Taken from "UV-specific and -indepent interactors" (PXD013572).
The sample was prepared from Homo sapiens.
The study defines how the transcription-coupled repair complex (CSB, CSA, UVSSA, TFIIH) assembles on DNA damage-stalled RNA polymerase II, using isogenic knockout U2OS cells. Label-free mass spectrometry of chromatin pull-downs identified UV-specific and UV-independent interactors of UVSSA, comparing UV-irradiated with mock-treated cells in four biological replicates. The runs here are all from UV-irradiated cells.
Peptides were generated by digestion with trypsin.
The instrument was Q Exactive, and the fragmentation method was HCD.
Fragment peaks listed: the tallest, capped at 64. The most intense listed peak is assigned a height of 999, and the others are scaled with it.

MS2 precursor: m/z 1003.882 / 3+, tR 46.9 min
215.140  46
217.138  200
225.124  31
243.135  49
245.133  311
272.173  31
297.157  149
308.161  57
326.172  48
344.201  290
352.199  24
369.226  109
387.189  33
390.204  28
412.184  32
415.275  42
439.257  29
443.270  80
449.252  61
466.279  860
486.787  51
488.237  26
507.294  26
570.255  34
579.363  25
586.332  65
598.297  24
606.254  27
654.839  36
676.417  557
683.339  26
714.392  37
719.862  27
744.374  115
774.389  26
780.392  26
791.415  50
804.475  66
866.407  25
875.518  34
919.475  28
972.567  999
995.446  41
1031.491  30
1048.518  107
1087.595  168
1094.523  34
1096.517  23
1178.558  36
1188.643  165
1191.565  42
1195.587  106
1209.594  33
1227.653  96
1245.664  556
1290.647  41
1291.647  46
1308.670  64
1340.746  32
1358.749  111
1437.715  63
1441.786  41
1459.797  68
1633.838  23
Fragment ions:
LT internal: 215.140
a2: 217.138
LE-H2O internal: 225.124
LE internal: 243.135
b2: 245.133
y2: 272.173
PAQ internal: 297.157
b3: 344.201
y3-NH3: 352.199
y3: 369.226
LGTD internal: 387.189
EFL internal: 390.204
DPAQ internal: 412.184
a4: 415.275
b4: 443.270
y4-NH3: 449.252
y4: 466.279
y9²⁺: 486.787
PAQPL internal: 507.294
y5: 579.363
y6: 676.417
b7-NH3: 774.389
b7: 791.415
y7: 804.475
y8: 875.518
b8: 919.475
y9: 972.567
b9-NH3: 1031.491
b9: 1048.518
y10: 1087.595
b10-NH3: 1178.558
y11: 1188.643
b10: 1195.587
y12-H2O: 1227.653
y12: 1245.664
b11-NH3: 1291.647
b11: 1308.670
y13-H2O: 1340.746
y13: 1358.749
b12: 1437.715
y14-H2O: 1441.786
y14: 1459.797
b14-H2O: 1633.838
Top hit: MLVVSNFQEFLELTLGTDPAQPLPPPR
Est. probability: 90%
Alternative assignments: none found
Formula: C138H217N33O40S; Bonds covered: 22 of 26; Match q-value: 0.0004; Observed mass: 3008.624 Da